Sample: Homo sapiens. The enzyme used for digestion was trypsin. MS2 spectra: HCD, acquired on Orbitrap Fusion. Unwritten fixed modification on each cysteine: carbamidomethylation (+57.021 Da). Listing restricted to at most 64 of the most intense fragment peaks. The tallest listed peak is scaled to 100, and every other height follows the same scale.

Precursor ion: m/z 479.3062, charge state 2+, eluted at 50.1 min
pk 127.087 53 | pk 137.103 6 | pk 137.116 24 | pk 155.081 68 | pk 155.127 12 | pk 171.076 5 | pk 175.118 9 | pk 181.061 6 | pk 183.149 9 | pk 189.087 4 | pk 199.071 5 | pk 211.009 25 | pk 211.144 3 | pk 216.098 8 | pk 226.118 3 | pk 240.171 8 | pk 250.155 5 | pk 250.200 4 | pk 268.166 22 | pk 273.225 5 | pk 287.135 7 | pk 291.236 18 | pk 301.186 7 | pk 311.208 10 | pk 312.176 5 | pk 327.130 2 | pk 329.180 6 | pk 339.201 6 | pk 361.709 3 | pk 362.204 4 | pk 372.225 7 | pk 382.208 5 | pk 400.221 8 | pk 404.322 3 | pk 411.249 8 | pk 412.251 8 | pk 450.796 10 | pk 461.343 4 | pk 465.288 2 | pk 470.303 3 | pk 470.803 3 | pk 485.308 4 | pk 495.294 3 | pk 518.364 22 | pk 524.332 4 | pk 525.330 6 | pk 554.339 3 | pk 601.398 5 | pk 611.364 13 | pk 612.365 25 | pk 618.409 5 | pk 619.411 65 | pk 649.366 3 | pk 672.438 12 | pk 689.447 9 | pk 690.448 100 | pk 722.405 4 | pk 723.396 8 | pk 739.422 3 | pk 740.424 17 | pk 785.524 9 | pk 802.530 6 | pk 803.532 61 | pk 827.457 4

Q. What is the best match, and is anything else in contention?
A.
1. GPLATGGIK[+8.0142]K[+8.0142] (prob. 0.99)

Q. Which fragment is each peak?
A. 155.127 (y1); 291.236 (y2); 404.322 (y3); 461.343 (y4); 518.364 (y5); 619.411 (y6); 690.448 (y7); 803.532 (y8); 450.796 (y9^2+); 155.081 (b2); 268.166 (b3); 339.201 (b4); 137.116 (y1-H2O); 273.225 (y2-H2O); 601.398 (y6-H2O); 672.438 (y7-H2O); 785.524 (y8-H2O); 250.155 (b3-H2O); 649.366 (b8-H2O); 127.087 (a2); 240.171 (a3); 311.208 (a4); 470.303 (precursor-H2O^2+); 183.149 (int. PL-CO); 211.144 (int. PL); 216.098 (int. TGG); 250.200 (int. IK[+8.0142]); 287.135 (int. ATGG); 329.180 (int. TGGI); 470.803 (precursor-H2O^2+ isotope)

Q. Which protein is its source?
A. Translation machinery-associated protein 7B (TMA7B, A0A024R1R8), residues 51 to 60 (shared; other genes: 1).